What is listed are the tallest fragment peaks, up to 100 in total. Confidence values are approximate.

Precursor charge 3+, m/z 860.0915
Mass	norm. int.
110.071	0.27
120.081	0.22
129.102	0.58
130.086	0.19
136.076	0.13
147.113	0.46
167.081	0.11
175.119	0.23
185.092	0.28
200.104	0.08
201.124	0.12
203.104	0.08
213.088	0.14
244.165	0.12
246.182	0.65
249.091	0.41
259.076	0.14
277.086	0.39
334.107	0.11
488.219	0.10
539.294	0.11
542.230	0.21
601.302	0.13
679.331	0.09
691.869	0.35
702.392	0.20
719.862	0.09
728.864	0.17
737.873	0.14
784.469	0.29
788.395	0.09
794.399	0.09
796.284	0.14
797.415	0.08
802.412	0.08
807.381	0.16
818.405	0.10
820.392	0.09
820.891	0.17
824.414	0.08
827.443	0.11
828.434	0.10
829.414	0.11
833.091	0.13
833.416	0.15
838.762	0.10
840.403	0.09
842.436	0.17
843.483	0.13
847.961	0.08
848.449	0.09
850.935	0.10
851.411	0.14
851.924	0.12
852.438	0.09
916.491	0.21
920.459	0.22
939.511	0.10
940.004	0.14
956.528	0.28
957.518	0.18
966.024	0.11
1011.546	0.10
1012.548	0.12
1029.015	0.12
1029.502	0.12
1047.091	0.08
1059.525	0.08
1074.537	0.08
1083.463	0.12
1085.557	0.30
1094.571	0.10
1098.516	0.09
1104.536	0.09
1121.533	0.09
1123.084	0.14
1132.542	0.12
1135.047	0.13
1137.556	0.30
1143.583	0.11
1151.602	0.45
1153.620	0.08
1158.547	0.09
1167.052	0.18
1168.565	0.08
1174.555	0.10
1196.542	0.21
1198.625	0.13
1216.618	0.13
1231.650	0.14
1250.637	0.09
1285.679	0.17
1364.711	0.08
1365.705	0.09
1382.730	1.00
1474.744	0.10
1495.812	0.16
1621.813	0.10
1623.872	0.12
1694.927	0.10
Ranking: {"M[Oxidation]EGGGAEVHAQLPSLEGDLRGPDVK": "confident, 99%"}
PTMs: oxidation on M1
Elemental formula: C108H176N32O39S
Explained intensity: 56%
Bond coverage: 16 of 24
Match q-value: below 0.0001
Source protein: Neuroblast differentiation-associated protein AHNAK (AHNAK, Q09666)
Position in protein: 5248-5272
Fragment matches: 147.113 -> y1, 246.182 -> y2, 784.469 -> y7, 956.528 -> y9, 1085.557 -> y10, 1285.679 -> y12, 1382.730 -> y13, 691.869 -> y13++, 1495.812 -> y14, 1623.872 -> y15, 1694.927 -> y16, 847.961 -> y16++, 916.491 -> y17++, 966.024 -> y18++, 1094.571 -> y21++, 1123.084 -> y22++, 1151.602 -> y23++, 277.086 -> b2, 334.107 -> b3, 1083.463 -> b11, 542.230 -> b11++, 1196.542 -> b12, 840.403 -> b17++, 1167.052 -> b23++, 129.102 -> y1-H2O, 130.086 -> y1-NH3, 1364.711 -> y13-H2O, 1365.705 -> y13-NH3, 957.518 -> y18-NH3++, 213.088 -> b2-CH4SO, 259.076 -> b2-H2O, 1132.542 -> b12-CH4SO, 1158.547 -> b23-NH3++, 249.091 -> a2, 838.762 -> precursor-CH4SO+++, 167.081 -> PS-H2O internal, 185.092 -> PS internal, 200.104 -> AQ internal, 201.124 -> SL internal, 110.071 -> imm(H)

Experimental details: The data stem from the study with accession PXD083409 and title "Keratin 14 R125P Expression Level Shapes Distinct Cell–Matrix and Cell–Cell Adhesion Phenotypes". The sample derives from Homo sapiens. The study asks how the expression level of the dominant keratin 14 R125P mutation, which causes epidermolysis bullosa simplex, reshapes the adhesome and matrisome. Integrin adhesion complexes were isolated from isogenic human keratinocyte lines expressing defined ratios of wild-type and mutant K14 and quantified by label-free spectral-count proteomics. Conditions of this sample: material: integrin adhesion complexes from keratinocytes; time: 72 h culture; extract: DTBP-crosslinked integrin adhesion complex isolation, in-gel trypsin digestion. Enzyme used for proteolysis: trypsin. The instrument was Q Exactive HF.